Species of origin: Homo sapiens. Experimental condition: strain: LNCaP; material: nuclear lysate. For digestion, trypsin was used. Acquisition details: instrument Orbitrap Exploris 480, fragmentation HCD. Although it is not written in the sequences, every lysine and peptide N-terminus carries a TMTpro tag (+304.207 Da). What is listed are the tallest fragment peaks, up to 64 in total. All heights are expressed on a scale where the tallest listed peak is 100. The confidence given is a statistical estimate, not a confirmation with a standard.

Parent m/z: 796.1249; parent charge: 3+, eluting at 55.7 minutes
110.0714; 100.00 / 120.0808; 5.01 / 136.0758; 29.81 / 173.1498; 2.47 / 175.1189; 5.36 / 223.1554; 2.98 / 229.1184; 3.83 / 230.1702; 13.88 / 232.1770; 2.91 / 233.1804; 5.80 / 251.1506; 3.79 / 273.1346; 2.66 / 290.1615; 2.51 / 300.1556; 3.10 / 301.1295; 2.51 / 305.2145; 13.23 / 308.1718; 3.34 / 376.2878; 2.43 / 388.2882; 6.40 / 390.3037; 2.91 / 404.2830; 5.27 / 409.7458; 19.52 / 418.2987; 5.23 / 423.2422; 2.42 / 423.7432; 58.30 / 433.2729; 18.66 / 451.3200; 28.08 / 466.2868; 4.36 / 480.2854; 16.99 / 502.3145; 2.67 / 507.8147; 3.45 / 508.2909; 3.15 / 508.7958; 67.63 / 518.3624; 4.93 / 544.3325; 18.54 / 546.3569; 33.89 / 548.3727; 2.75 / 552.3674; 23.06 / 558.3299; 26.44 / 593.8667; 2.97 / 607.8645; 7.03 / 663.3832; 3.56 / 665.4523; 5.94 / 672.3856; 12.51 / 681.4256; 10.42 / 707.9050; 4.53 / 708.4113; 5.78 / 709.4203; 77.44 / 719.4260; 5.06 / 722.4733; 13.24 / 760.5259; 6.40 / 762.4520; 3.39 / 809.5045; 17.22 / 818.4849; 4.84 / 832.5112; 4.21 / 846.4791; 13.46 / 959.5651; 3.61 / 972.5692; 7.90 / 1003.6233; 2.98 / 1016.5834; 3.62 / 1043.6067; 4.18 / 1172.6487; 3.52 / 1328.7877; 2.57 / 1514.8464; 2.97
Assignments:
- y1, 451.3200
- y2, 552.3674
- y3, 665.4523
- y4, 722.4733
- y5, 809.5045
- y6, 972.5692
- y7, 1043.6067
- y8, 1172.6487
- b1, 433.2729
- b2, 546.3569
- b3, 709.4203
- b4, 846.4791
- b4^2, 423.7432
- b5, 959.5651
- b5^2, 480.2854
- b6, 1016.5834
- b6^2, 508.7958
- b7^2, 558.3299
- b8^2, 607.8645
- b9^2, 672.3856
- b10^2, 707.9050
- b9-H2O^2, 663.3832
- a2, 518.3624
- a3, 681.4256
- a4, 818.4849
- internal HL-CO, 223.1554
- internal VE, 229.1184
- internal HL, 251.1506
- internal YH-CO, 273.1346
- internal VEA, 300.1556
- internal YH, 301.1295
- internal HLG, 308.1718
- imm. H, 110.0714
- imm. Y, 136.0758
- intact tag, 305.2145
- b10^2 M+1, 708.4113
Suggested sequence: QLYHLGVVEAYSGLTK (99%)
Mods: only the fixed ones
Molecular formula: C98[13C]14H178N22[15N]4O30
Calculated monoisotopic mass: 2385.3553 Da
Error: -1.0 ppm
Intensity explained: 81%
From protein: ATP-dependent RNA helicase A (DHX9, Q08211)
Organism: Homo sapiens
Order not fixed by the main ion series: none